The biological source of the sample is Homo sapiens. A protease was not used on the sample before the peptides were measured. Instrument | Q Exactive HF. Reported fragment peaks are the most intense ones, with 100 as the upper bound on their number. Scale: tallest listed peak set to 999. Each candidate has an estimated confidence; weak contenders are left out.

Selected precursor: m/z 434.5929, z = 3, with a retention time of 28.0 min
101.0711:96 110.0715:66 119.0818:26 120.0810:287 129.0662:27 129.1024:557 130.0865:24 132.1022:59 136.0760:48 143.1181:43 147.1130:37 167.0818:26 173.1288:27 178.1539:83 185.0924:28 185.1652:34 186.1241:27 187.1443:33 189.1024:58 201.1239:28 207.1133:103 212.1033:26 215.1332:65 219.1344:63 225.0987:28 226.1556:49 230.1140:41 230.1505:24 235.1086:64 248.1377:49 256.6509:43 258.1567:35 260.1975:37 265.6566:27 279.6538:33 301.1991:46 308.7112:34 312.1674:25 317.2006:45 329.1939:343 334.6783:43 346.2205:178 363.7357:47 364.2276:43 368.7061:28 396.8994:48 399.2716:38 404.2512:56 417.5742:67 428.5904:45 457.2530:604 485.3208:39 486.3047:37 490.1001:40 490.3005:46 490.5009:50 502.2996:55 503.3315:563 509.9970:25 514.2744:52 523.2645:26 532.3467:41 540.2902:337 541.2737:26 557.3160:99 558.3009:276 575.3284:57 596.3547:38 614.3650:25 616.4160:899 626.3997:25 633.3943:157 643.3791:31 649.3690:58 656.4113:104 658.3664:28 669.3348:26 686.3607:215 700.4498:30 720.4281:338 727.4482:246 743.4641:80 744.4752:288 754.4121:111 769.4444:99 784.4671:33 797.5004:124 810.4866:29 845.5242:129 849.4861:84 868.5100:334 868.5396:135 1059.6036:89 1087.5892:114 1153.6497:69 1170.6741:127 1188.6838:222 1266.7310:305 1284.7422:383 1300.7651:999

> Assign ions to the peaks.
[(132.1022, "y1"), (260.1975, "y2"), (503.3315, "y4"), (616.4160, "y5"), (308.7112, "y5++"), (744.4752, "y6"), (845.5242, "y7"), (258.1567, "b2"), (329.1939, "b3"), (457.2530, "b4"), (558.3009, "b5"), (279.6538, "b5++"), (686.3607, "b6"), (1170.6741, "b10"), (399.2716, "y3-NH3"), (485.3208, "y4-H2O"), (486.3047, "y4-NH3"), (727.4482, "y6-NH3"), (363.7357, "y6-H2O++"), (364.2276, "y6-NH3++"), (312.1674, "b3-NH3"), (540.2902, "b5-H2O"), (541.2737, "b5-NH3"), (669.3348, "b6-NH3"), (334.6783, "b6-H2O++"), (1153.6497, "b10-NH3"), (301.1991, "a3"), (658.3664, "a6"), (428.5904, "p-H2O+++"), (173.1288, "LS-CO internal"), (201.1239, "LS internal"), (212.1033, "QT-H2O internal"), (230.1140, "QT internal"), (101.0711, "imm. Q")]

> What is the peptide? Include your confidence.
{"RTAQTQLSRKL": 0.99}

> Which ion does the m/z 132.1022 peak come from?
The ion at m/z 132.1022 is y1, corresponding to the last residue (L), charge 1+.

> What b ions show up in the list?
b2, b3, b4, b5, b6 and b10.

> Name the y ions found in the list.
y1, y2, y4, y5, y6 and y7.